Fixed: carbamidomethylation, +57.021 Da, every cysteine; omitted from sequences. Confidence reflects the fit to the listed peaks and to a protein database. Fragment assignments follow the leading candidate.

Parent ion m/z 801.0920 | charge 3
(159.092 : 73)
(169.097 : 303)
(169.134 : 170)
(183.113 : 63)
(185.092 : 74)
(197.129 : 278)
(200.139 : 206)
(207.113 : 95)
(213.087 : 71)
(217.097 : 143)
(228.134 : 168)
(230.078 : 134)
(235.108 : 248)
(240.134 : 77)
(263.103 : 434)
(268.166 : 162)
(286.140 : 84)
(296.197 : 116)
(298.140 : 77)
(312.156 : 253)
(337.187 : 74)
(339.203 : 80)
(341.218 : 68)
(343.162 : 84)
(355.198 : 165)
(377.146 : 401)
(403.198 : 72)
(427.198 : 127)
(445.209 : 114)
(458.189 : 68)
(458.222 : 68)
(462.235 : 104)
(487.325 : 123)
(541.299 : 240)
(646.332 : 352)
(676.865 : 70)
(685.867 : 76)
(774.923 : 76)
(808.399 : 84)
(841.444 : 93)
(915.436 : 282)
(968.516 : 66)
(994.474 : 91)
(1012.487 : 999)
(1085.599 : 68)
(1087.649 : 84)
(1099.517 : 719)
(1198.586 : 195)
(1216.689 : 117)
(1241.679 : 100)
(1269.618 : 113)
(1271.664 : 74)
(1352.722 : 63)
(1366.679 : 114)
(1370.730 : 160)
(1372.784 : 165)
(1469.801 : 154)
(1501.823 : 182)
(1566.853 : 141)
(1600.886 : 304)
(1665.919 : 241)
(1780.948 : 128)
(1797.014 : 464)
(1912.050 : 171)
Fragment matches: [(235.108, "a2"), (263.103, "b2"), (286.140, "VEG internal"), (296.197, "PVV internal"), (312.156, "DPV internal"), (341.218, "y3-H2O"), (343.162, "DNI internal"), (377.146, "b3"), (458.189, "DNID internal"), (487.325, "y4"), (1087.649, "y9"), (1216.689, "y10"), (1372.784, "y12"), (1501.823, "y13"), (1600.886, "y14"), (1797.014, "y16"), (1912.050, "y17")]
Proposed sequence: FDNIDPVVEGVEKQESKKQVL (confidence 0.99)
Mods: none
Elemental formula: C106H173N27O36
Share of listed intensity explained: 31%
Bond coverage: 10 of 20
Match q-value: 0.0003

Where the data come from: Sample species: Caenorhabditis elegans. Sample conditions: strain: syp-4::ha(ie29); gfp::cosa-1(meIs8); genotype: HA-tagged SYP-4, GFP-tagged COSA-1; material: meiotic nuclei from germline; time: young adult (48 hours after L1); medium: peptone-enriched nematode growth medium with E. coli OP50; treatment: bait: anti-HA antibody (SYP-4::HA); extract: anti-HA immunoprecipitation, in-gel digestion. For digestion, chymotrypsin was used.